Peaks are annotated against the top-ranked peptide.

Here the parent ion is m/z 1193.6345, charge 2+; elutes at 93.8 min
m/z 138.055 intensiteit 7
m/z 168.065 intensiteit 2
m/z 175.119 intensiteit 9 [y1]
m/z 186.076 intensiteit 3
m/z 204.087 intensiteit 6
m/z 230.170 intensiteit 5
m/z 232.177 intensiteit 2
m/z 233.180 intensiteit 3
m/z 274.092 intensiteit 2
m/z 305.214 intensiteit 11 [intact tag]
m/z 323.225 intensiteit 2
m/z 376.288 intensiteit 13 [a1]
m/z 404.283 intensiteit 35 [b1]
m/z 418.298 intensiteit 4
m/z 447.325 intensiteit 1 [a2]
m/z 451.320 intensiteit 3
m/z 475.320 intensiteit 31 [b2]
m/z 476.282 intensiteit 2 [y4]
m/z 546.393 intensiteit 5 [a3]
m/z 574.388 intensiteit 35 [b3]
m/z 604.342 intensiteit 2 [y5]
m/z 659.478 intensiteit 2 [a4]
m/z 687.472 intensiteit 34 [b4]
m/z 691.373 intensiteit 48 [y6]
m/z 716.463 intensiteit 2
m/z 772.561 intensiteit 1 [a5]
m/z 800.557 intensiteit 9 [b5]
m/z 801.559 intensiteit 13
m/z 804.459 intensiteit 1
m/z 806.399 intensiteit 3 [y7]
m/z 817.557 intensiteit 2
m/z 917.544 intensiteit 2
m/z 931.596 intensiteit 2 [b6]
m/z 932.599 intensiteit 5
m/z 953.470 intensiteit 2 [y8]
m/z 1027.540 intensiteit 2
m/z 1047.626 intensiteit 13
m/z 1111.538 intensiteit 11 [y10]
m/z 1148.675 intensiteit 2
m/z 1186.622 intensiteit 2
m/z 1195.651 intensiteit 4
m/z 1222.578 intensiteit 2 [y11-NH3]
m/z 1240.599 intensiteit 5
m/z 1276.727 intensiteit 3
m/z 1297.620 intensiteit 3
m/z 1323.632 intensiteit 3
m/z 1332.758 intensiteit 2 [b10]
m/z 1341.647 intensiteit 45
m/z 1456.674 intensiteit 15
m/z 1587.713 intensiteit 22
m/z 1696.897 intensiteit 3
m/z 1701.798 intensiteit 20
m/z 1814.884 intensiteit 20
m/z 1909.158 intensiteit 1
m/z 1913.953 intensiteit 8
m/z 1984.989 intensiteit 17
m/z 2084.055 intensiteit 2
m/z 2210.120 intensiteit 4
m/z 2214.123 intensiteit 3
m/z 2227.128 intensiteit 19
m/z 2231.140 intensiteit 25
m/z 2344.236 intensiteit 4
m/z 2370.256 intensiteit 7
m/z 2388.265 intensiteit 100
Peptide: (tmtpro)-VAVLLMDTQGTFDSQSTLR
ID confidence: 0.99
Alternative assignments: -
Modifications: a TMTpro tag on the N-terminus; Calculated monoisotopic mass: 2385.2535 Da; Mass error: +0.4 ppm; Precursor neutral mass: 2385.254 Da

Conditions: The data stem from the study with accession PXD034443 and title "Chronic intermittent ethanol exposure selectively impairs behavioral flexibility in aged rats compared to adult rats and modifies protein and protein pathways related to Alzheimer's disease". Biological source: Rattus norvegicus. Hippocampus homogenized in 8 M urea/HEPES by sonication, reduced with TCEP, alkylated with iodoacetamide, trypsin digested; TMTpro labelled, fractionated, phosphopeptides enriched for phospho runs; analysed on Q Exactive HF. Proteins were digested with trypsin. The mass spectrometer used for acquisition was Q Exactive HF.